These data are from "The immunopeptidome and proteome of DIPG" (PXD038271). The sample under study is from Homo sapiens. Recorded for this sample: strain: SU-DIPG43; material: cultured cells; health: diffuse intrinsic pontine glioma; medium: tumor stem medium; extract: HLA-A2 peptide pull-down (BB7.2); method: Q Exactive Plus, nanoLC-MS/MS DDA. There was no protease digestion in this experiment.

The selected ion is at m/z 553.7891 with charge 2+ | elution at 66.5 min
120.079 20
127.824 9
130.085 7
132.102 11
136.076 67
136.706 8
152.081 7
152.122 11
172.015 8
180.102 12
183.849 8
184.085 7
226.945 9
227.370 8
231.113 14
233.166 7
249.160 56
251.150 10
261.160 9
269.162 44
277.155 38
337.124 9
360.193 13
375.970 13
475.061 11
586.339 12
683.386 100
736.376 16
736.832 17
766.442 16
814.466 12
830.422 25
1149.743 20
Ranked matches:
1) YLM(+15.99)PGFIHL, near certain
Modifications: oxidation on M3; Monoisotopic mass: 1105.5630 Da; Cleavages seen: 5 of 8
Explained peaks: y6 683.386 | imm(Y) 136.076 | a2 249.160 | y2 269.162 | b2 277.155 | y7 830.422 | imm(F) 120.079 | b3-CH4SO 360.193 | y5 586.339 | y1 132.102 | y2-H2O 251.150 | int. FI 261.160 | int. FI-CO 233.166